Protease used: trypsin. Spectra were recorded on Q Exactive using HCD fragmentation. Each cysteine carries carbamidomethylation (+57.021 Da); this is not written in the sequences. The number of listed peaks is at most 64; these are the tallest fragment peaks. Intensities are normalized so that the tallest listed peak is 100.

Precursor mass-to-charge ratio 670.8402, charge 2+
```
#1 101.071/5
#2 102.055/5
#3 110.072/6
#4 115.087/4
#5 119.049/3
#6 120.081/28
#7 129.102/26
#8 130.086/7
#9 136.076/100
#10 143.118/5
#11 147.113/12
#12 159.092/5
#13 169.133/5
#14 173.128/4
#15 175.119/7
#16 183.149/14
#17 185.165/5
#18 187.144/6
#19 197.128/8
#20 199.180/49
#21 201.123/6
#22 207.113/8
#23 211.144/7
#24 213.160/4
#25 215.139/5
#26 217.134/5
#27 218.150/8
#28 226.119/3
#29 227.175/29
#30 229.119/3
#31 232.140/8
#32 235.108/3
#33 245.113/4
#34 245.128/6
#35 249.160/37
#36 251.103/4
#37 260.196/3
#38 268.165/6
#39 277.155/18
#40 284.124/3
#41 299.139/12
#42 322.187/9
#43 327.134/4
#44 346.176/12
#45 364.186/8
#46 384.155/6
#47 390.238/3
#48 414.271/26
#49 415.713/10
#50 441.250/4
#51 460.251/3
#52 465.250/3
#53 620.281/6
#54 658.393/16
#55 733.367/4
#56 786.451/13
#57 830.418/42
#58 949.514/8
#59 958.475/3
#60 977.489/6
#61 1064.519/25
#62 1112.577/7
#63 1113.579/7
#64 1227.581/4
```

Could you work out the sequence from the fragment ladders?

The 2+ precursor at m/z 670.8402 corresponds to a neutral mass of 1339.666 Da.

y ladder (C-terminus first), start = water + proton (19.018):
y1 175.119: +156.101 = R
y2 232.140: +57.021 = G
y4 460.251: +228.111 = a gap that could be D + L/I, or E + V, or M + P
y5 620.281: +160.030 = C(+57.02)
y6 733.367: +113.086 = L/I
y7 830.418: +97.051 = P
y8 977.489: +147.071 = F
y9 1064.519: +87.030 = S
y10 1227.581: +163.062 = Y
Gap from the last y ion to MH+: 113.09 = L/I

b ladder, read from the N-terminal end, beginning with a proton (1.007):
b2 277.155: +276.148 = a gap that could be L/I + Y
b3 364.186: +87.031 = S

From these steps alone: LYSFPLC[228.111]GR. Mass does not tell L from I, so L stands for either.

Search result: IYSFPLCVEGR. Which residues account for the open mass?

228.111 = VE (calculated 228.111)
Its calculated mass is 1339.659 Da, and the precursor gives 1339.666.

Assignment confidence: 99%
Ion assignments:
136.08: immonium Y
830.42: y_7
249.16: a_2
120.08: immonium F
1064.52: y_9
277.16: b_2
183.15: int PL-CO
346.18: b_3-H2O
415.71: y_7^2
232.14: y_2
364.19: b_3
207.11: int SF-CO
175.12: y_1
211.14: int PL
620.28: y_5
245.13: int FP
201.12: int VE-CO
977.49: y_8
217.13: int FP-CO
102.06: immonium E
733.37: y_6
251.10: int YS
1227.58: y_10
235.11: int SF
229.12: int VE
460.25: y_4
Further peaks fit a co-eluting peptide: IIYYGAPFPVAK/2 at m/z 669.88, with y_1 147.11, y_2 218.15, b_2 227.18, b_3 390.24, y_4 414.27, y_6 658.39, y_8 786.45, y_9 949.51, y_10 1112.58